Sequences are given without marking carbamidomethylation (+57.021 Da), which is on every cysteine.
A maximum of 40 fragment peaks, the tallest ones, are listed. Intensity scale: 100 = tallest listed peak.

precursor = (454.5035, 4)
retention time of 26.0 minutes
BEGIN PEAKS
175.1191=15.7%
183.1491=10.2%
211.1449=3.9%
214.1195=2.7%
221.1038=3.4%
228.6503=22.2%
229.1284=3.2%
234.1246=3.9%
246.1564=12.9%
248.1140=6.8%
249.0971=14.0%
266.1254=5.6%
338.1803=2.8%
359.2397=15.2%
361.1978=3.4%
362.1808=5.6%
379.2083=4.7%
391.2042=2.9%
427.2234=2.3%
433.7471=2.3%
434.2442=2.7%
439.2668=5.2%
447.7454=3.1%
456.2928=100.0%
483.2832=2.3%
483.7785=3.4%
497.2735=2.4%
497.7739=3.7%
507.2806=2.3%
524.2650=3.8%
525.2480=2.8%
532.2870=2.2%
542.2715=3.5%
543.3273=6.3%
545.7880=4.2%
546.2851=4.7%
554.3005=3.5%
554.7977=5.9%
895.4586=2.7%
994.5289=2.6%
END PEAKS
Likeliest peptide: QHIYKEIVNFSPIAR
How sure: 99%
PTMs: none
Monoisotopic mass: 1813.9839 Da
Error: +0.5 ppm
Matched intensity: 88%
Backbone bonds with an ion: 8 of 14
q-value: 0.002
Protein: Mitogen-activated protein kinase 13 (MAPK13, O15264)
Measured neutral mass: 1813.985 Da
Residues whose order the peaks leave open: Q1-H2, K5-F10
Interpreted peaks: 175.1191 = y1 | 183.1491 = internal-PI-CO | 211.1449 = internal-PI | 214.1195 = internal-VN | 228.6503 = y4(2+) | 229.1284 = y2-NH3 | 246.1564 = y2 | 248.1140 = b2-H2O | 249.0971 = b2-NH3 | 266.1254 = b2 | 359.2397 = y3 | 361.1978 = b3-H2O | 362.1808 = b3-NH3 | 379.2083 = b3 | 391.2042 = b6-H2O(2+) | 439.2668 = y4-NH3 | 447.7454 = b7-H2O(2+) | 456.2928 = y4 | 497.2735 = b8-H2O(2+) | 497.7739 = b8-NH3(2+) | 524.2650 = b4-H2O | 525.2480 = b4-NH3 | 542.2715 = b4 | 543.3273 = y5 | 554.3005 = b9-H2O(2+) | 554.7977 = b9-NH3(2+) | 895.4586 = b7-NH3 | 994.5289 = b8-NH3

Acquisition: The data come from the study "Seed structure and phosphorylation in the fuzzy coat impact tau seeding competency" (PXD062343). The origin of the sample is Homo sapiens. The sample: treatment: SAPK4 (MAPK13) kinase. Digestion protease: trypsin. Instrument: Orbitrap Exploris 480, HCD.